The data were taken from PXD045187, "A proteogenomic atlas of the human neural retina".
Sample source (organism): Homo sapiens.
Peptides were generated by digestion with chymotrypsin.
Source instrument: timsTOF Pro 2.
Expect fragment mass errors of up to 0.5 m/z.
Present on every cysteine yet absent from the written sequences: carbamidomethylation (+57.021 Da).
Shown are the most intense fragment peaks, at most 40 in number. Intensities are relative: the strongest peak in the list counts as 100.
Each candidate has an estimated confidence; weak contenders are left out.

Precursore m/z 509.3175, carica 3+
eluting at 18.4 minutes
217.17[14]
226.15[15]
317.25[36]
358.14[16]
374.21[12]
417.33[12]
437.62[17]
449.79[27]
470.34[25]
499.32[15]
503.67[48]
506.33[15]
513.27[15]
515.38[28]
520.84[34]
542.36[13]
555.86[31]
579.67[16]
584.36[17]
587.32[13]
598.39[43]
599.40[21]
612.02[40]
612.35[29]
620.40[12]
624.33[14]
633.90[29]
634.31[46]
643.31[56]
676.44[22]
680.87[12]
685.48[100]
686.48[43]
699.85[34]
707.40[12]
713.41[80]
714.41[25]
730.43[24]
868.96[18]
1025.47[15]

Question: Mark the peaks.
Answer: y3 = 317.25 | b8 2+ = 449.79 | b4 = 470.34 | parent-H2O 3+ = 503.67 | b9 2+ = 506.33 | y5 = 515.38 | b10 2+ = 555.86 | b5 = 598.39 | b5 13C = 599.40 | b12 2+ = 634.31 | y7 = 685.48 | y7 13C = 686.48 | b6 = 713.41 | b6 13C = 714.41

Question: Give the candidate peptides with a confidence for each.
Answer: VRTIQDKGIVVGIK
Reliability: 0.99
Competing matches: nothing close